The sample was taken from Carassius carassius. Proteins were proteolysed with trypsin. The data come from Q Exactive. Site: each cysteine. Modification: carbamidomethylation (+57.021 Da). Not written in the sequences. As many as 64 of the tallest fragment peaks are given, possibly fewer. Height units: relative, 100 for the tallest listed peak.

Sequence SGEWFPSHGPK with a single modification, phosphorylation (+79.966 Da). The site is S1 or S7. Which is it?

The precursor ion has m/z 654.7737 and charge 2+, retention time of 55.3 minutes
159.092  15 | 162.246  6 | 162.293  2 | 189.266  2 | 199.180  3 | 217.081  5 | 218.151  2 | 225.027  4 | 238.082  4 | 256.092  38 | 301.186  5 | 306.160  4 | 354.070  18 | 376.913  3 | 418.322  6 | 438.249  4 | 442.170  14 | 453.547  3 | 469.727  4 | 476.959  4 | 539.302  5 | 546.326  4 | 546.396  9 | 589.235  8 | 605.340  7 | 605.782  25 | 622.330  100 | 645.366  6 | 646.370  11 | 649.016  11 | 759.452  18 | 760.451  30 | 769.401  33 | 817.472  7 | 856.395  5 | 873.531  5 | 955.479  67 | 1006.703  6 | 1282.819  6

Evidence: y6 at 622.330, y7 at 769.401 and y8 at 955.479. Fits S1. Does not fit S7. The answer is S1, corresponding to S[+79.9663]GEWFPSHGPK.

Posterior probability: 0.99
Fragment assignments: [(159.092, "imm W"), (225.027, "b2"), (256.092, "b3-98"), (301.186, "y3"), (354.070, "b3"), (438.249, "y4"), (442.170, "b4-98"), (469.727, "y8-17^2"), (589.235, "b5-98"), (605.782, "precursor-98^2"), (622.330, "y6"), (769.401, "y7"), (955.479, "y8")]